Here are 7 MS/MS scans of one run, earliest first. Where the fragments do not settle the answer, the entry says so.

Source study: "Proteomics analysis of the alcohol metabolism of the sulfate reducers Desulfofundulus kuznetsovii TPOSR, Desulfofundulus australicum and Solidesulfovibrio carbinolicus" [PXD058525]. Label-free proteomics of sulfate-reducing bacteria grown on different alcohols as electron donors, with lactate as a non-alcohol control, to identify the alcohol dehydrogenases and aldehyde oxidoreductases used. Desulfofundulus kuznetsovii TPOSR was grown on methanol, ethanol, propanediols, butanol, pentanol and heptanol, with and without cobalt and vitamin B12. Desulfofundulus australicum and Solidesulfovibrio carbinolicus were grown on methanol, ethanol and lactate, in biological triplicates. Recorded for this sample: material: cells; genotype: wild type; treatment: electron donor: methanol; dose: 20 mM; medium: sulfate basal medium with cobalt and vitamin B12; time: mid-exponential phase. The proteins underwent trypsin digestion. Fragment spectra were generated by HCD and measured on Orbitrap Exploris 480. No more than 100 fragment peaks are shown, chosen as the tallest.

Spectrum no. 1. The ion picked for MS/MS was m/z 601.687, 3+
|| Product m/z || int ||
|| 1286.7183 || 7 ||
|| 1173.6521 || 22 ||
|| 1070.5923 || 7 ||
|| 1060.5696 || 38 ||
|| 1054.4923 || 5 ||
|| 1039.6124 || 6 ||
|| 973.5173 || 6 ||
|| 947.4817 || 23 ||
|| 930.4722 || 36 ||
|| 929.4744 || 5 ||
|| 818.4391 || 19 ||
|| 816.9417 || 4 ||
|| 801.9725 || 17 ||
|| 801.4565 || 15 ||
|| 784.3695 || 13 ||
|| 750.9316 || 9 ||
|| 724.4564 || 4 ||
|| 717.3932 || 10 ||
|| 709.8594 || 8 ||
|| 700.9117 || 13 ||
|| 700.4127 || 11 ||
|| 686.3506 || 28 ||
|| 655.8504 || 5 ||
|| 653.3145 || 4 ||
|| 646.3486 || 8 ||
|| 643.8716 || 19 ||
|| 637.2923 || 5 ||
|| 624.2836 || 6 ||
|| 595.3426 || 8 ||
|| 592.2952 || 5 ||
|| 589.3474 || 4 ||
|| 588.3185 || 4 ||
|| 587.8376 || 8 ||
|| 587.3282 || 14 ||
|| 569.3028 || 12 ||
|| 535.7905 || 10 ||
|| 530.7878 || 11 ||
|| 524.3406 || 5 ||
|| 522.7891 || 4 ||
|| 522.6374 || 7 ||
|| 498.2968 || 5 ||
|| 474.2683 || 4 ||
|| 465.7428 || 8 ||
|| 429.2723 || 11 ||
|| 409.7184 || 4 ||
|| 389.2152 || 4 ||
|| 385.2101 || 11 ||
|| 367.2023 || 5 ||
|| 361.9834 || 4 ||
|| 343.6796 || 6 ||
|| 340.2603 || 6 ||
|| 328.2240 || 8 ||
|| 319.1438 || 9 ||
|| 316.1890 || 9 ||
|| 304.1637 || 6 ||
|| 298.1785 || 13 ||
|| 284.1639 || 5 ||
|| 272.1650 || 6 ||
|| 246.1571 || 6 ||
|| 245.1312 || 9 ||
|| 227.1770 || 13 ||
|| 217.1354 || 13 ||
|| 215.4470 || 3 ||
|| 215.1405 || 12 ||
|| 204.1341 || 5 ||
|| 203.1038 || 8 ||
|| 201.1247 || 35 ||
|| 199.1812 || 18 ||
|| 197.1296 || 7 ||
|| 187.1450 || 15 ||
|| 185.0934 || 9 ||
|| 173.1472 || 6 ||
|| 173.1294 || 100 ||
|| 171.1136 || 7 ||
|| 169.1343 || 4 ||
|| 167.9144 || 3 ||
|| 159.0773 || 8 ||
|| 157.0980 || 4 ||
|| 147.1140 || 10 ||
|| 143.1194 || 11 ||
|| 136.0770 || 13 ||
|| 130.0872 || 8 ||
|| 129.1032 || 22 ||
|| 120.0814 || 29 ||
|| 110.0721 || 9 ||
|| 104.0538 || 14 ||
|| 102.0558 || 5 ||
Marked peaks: none
Possible sequences: no peptide assigned
Seems to contain ions of: SLTTIIILETAKENAGK (3+, m/z 601.35): y1 = 147.1140, b2 = 201.1247, y2 = 204.1341, y4 = 389.2152, y6 = 646.3486, y7 = 717.3932, y8 = 818.4391, y9 = 947.4817, y10 = 1060.5696, y11 = 1173.6521

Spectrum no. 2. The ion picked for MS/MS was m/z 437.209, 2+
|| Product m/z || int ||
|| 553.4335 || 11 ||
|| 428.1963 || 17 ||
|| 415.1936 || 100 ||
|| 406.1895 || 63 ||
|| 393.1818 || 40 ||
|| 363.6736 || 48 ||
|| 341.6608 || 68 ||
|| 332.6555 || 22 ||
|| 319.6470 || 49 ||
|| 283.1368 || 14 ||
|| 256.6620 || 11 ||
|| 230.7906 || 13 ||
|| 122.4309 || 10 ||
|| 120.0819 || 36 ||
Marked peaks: none
Possible sequences: no reliable match

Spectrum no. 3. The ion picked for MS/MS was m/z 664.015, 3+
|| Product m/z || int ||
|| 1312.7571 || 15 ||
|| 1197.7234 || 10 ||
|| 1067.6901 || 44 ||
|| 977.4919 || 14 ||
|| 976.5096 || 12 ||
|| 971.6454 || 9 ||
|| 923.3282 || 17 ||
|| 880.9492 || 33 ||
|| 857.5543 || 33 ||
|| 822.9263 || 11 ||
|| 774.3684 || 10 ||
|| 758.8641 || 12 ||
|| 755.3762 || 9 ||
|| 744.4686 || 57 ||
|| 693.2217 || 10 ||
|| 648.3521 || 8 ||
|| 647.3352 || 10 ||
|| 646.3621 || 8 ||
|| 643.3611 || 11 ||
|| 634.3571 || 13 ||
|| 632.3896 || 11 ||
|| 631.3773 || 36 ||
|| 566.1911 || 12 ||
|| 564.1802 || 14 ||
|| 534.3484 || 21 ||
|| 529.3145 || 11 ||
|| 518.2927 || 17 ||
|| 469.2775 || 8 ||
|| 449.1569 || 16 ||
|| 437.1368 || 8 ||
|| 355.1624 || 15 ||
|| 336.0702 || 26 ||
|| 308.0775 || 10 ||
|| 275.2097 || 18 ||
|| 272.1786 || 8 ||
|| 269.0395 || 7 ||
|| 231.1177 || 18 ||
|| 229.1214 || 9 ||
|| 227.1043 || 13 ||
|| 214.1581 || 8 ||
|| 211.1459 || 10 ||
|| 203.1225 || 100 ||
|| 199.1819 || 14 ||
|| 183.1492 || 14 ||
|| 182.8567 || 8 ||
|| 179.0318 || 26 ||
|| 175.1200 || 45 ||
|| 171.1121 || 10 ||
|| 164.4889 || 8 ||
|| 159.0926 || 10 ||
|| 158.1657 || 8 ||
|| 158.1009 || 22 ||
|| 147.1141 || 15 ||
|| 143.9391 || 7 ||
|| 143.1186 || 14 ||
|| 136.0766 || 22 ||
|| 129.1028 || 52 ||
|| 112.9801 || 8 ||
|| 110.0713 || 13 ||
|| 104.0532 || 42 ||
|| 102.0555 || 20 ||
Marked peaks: none
Possible sequences: no reliable match

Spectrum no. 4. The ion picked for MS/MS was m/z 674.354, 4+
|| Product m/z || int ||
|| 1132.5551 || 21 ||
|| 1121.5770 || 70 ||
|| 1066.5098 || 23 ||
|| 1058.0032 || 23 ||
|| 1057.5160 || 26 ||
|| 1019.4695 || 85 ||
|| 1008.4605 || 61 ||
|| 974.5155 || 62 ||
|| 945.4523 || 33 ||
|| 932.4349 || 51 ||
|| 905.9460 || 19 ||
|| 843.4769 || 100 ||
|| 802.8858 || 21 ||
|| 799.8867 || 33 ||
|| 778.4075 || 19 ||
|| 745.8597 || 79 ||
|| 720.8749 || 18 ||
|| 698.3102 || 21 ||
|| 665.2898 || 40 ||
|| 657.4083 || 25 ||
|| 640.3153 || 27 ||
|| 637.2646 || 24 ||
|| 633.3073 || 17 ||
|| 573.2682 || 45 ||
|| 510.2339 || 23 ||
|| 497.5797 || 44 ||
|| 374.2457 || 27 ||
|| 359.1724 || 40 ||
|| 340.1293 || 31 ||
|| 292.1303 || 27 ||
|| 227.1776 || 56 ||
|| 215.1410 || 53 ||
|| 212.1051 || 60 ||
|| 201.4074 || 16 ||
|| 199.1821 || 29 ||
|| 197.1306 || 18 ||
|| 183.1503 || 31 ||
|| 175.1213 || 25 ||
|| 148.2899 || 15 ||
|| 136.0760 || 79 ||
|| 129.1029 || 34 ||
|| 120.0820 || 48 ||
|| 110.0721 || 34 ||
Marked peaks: none
Possible sequences: not identified

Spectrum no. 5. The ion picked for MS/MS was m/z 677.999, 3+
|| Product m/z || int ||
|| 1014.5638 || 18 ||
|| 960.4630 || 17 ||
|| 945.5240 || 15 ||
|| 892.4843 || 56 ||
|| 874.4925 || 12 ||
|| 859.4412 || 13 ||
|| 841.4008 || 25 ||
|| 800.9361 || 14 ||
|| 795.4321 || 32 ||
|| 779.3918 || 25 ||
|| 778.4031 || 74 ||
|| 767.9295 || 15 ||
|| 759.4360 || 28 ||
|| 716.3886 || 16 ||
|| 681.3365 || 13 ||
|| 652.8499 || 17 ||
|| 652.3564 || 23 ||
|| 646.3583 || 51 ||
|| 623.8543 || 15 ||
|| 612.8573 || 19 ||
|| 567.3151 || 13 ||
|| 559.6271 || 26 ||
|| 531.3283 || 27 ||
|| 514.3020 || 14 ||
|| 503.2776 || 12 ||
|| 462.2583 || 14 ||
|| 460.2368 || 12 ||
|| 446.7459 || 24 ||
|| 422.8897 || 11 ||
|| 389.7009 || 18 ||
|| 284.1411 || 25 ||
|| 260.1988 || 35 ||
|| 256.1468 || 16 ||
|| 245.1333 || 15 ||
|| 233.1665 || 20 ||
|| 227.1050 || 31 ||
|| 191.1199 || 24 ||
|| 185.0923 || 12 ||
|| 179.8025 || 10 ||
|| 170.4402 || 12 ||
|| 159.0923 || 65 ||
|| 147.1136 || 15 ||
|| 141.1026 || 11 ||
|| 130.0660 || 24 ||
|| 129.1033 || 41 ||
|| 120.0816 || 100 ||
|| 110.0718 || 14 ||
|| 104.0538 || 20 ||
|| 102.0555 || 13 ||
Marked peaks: imm. F = 120.0816, y6 = 778.4031, imm. W = 159.0923, y1-H2O = 129.1033, b2-NH3 = 227.1050, imm. M = 104.0538, y6++ = 389.7009, b9 = 960.4630, y1 = 147.1136, y5 = 681.3365
Possible sequences: {"DKDMQSVGVFFPWQYGK": "55%", "anything else": "45%"}

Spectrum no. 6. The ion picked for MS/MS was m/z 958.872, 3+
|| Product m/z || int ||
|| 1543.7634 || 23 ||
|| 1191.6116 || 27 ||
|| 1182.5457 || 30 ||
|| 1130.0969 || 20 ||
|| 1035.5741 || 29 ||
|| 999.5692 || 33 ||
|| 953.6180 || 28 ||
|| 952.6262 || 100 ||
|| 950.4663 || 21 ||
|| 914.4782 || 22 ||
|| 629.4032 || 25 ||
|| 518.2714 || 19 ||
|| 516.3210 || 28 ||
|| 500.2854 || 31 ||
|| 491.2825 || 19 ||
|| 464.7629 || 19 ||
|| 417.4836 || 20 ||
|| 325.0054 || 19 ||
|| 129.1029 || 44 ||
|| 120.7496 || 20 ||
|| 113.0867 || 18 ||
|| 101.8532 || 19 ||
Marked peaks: none
Possible sequences: not identified

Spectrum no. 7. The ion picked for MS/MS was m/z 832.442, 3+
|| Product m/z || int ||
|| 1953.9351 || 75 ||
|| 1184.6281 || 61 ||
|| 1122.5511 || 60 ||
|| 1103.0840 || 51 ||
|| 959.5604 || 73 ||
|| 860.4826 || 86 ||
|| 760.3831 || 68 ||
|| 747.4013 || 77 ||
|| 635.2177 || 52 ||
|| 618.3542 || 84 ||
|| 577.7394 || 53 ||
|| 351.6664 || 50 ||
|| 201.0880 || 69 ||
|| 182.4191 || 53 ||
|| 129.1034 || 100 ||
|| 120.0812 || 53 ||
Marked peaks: y8 = 860.4826, y6 = 618.3542, y7 = 747.4013, y9 = 959.5604, b12 = 1122.5511
Possible sequences: {"SDGPLGNPAALELETAVLETATIGR": "60%", "anything else": "40%"}